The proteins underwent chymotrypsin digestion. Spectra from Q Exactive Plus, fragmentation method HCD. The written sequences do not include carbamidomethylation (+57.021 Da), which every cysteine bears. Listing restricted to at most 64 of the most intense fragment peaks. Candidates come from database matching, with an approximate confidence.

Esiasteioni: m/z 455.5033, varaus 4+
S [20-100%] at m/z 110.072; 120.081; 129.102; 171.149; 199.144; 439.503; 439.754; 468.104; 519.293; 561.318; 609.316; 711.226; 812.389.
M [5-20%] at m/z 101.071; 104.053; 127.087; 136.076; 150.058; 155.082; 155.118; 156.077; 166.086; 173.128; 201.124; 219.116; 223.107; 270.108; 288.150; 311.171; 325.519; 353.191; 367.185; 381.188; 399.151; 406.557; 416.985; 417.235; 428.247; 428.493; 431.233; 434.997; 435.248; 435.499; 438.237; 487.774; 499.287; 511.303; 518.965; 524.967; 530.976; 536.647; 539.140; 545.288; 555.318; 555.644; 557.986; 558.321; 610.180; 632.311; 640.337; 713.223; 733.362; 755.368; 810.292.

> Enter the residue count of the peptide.
Its length is 16 residues.

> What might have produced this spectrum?
M[+15.9949]VQVKKDLKTGHSKGF (99%)

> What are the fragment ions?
[(439.503, "p-CH4SO⁴⁺"), (439.754, "p-CH4SO⁴⁺ isotope"), (120.081, "immonium F"), (110.072, "immonium H"), (487.774, "y_9²⁺"), (545.288, "y_10²⁺"), (219.116, "a_2"), (733.362, "y_7"), (166.086, "y_1"), (558.321, "y_15³⁺ isotope"), (431.233, "y_8²⁺"), (325.519, "y_9³⁺"), (223.107, "y_2"), (438.237, "y_4"), (104.053, "immonium M"), (101.071, "immonium Q"), (288.150, "y_5²⁺"), (557.986, "y_15³⁺"), (353.191, "int. HSK"), (524.967, "y_14³⁺"), (632.311, "y_6"), (311.171, "b_3-CH4SO"), (367.185, "y_7²⁺"), (406.557, "y_11³⁺")]

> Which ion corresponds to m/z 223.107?
m/z 223.107 is due to y_2, that is, the last 2 residues (GF), charge 1+.

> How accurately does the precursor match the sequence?
Referenced to the computed m/z of 455.5028, the error is +1.0 ppm.